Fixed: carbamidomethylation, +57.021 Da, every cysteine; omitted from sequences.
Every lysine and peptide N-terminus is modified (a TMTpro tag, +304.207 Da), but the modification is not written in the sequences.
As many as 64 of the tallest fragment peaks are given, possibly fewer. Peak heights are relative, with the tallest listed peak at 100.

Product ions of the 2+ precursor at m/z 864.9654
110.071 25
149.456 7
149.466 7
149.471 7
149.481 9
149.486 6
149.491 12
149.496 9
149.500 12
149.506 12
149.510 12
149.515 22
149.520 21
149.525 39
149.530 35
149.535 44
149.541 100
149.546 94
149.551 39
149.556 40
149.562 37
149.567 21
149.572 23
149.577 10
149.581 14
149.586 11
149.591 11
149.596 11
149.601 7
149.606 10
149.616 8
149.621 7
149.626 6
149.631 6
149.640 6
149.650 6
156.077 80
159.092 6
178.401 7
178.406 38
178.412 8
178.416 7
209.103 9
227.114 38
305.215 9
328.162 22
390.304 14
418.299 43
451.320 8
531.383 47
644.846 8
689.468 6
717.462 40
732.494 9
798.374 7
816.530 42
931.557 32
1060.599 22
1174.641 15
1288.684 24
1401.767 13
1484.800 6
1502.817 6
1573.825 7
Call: ILWVDENNLTAH, very strong, 99%
Formula: C72[13C]7H122N18[15N]2O23; Monoisotopic mass: 1727.9167 Da; Error: -0.3 ppm; Intensity explained: 38%; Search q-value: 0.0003; From protein: Alkyldihydroxyacetonephosphate synthase, peroxisomal (AGPS, O00116); Neutral mass: 1727.916 Da
Fragment annotation: 110.071: imm H, 156.077: y1, 159.092: imm W, 209.103: y2-18, 227.114: y2, 305.215: cleaved tag, 328.162: y3, 390.304: a1, 418.299: b1, 531.383: b2, 689.468: a3, 717.462: b3, 798.374: y7, 816.530: b4, 931.557: b5, 1060.599: b6, 1174.641: b7, 1288.684: b8, 1401.767: b9, 1484.800: b10-18, 1502.817: b10

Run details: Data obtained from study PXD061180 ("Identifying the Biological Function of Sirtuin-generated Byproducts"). The sample analysed here came from Homo sapiens. Sample conditions: strain: HCT116; material: cell lysate; extract: soluble fraction after 48-58 °C heat gradient; multiplexed treatments: water control, O-acetyl-ADP-ribose, ADP-ribose, nicotinamide, NAD, AMP (1 mM each). Proteolysis was carried out with trypsin. Run on Orbitrap Fusion Lumos, fragmented with HCD.